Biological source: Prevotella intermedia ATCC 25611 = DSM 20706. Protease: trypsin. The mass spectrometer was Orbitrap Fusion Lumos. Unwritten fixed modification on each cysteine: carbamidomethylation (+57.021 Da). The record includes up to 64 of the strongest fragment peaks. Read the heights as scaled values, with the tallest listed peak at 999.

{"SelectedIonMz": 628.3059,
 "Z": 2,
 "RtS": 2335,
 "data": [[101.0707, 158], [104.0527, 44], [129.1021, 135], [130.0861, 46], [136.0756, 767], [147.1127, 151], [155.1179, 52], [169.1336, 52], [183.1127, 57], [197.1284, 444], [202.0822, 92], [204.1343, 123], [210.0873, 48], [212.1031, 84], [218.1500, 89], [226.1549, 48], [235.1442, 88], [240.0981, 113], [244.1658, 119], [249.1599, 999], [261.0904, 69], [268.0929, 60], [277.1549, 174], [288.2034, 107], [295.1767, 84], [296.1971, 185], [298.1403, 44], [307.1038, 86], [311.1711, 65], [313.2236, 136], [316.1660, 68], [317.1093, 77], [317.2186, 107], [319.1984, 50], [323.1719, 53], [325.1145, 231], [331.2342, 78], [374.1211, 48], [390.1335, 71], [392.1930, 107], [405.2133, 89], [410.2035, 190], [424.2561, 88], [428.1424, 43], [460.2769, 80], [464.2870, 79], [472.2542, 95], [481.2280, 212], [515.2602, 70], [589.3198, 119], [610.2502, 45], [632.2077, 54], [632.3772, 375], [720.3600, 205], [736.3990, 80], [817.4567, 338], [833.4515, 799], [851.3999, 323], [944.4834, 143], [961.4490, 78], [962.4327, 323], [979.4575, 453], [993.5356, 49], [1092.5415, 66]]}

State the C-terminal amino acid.
Lysine, symbol K.

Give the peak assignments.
{"147.11": "y1 +K", "218.15": "y2 +A", "331.23": "y3 +L", "460.28": "y4 +E", "589.32": "y5 +E", "720.36": "y6 +M", "851.40": "y7 +M", "979.46": "y8 +Q", "1092.54": "y9 +I", "277.15": "b2 +YI", "405.21": "b3 +Q", "129.10": "y1-H2O", "130.09": "y1-NH3", "313.22": "y3-H2O", "961.45": "y8-H2O", "962.43": "y8-NH3", "481.23": "y8-H2O^2+", "249.16": "a2", "261.09": "internal-ME", "390.13": "internal-MEE", "101.07": "imm. Q", "104.05": "imm. M", "136.08": "imm. Y"}

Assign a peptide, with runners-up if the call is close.
YIQMMEELAK, probability 99%

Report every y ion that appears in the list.
y1, y2, y3, y4, y5, y6, y7, y8 and y9.

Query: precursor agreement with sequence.
-1.3 ppm, based on a calculated m/z of 628.3067.

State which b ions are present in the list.
b2 and b3.

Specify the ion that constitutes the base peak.
m/z 249.1599 is a2: the first 2 residues (YI), charge 1+, minus CO.